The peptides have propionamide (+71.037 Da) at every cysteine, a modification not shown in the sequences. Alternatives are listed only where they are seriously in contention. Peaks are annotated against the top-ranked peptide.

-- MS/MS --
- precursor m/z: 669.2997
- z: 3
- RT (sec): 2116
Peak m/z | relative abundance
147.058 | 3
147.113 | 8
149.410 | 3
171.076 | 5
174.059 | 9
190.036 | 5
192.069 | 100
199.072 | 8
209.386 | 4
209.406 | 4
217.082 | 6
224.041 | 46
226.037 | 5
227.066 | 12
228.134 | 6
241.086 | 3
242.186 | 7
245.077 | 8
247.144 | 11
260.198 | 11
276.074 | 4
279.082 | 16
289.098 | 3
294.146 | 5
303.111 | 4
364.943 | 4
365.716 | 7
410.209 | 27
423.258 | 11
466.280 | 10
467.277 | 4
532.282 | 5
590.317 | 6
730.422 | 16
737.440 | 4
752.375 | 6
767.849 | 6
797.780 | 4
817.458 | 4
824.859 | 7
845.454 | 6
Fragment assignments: y1 +K at 147.113 | y2 +L at 260.198 | y6 at 730.422 | y6 2+ at 365.716 | y7 +D at 845.454 | y12 2+ at 767.849 | y13 2+ +N at 824.859 | b2 +ED at 245.077 | y2-H2O at 242.186 | b2-H2O at 227.066 | a2 at 217.082
What it could be:
1) EDLNCQEEEDPMNKLK 0.90
Formula: C81H132N22O33S2
Monoisotopic mass: 2004.8769 Da
Precursor mass error: +0.2 ppm
Explained intensity: 22%
Bond coverage: 7 of 15
From protein: Eukaryotic translation initiation factor 3 subunit G (Eif3g, Q9Z1D1)
Position in protein: 135-150
Organism: Mus musculus
Neutral mass: 2004.877 Da
Order taken from the database: E1-D2, C5-E9, P11-K14

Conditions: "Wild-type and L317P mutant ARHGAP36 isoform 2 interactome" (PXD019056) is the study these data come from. Source species: Mus musculus. Conditions of this sample: strain: NIH-3T3; material: fibroblast cells; treatment: retroviral transduction of ARHGAP36-LAP; time: 24 hours after transduction; medium: DMEM with 10% calf serum; extract: LAP tandem affinity purification (anti-GFP and S-protein beads), on-bead digest. enzyme=trypsin.